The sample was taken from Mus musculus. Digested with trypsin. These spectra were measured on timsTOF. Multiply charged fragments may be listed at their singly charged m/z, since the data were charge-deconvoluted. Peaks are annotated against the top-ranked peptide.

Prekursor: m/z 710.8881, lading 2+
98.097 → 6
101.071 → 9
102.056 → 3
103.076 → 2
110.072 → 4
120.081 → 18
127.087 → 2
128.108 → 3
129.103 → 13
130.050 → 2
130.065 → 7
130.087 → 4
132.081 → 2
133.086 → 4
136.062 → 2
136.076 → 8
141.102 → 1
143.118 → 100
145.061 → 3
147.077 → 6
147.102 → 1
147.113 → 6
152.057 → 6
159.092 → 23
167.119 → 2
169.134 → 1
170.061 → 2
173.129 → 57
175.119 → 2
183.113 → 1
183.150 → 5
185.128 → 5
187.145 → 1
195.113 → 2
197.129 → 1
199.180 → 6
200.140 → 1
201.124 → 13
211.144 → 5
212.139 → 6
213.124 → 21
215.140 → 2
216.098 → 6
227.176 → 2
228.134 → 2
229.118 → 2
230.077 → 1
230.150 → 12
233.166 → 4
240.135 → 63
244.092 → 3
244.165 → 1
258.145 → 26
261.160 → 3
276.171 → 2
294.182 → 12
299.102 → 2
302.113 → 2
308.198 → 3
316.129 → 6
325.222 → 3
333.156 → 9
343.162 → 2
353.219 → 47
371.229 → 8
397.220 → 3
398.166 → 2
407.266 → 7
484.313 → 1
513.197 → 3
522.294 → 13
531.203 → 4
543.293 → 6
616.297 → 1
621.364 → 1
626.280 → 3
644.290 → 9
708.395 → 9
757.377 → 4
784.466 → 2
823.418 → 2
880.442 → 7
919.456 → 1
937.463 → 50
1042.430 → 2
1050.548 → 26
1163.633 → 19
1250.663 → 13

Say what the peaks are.
y_1 +K at 147.113, y_2 +F at 294.182, y_3 +I at 407.266, y_4 +D at 522.294, y_5 +V at 621.364, y_6 +S at 708.395, y_7 +D at 823.418, y_8 +G at 880.442, y_9 +G at 937.463, y_10 +L at 1050.548, y_11 +L at 1163.633, y_12 +S at 1250.663, b_2 +(+57.02)-LS at 258.145, b_3 +L at 371.229, b_4 +L at 484.313, y_1-H2O at 129.103, y_1-NH3 at 130.087, y_2-H2O at 276.171, y_9-H2O at 919.456, b_2-H2O at 240.135, b_3-H2O at 353.219, a_1 at 143.118, a_2 at 230.150, int. SL-CO at 173.129, int. SL-H2O at 183.113, int. LL-CO at 199.180, int. SL at 201.124, int. LL at 227.176, int. LGG at 228.134, int. DI at 229.118, int. GGD at 230.077, int. IF-CO at 233.166, int. IF at 261.160, int. LGGD at 343.162, imm F at 120.081

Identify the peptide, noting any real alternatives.
(+57.02)-LSLLGGDSVDIFK
Estimated confidence: probable, 85%
Next best: nothing close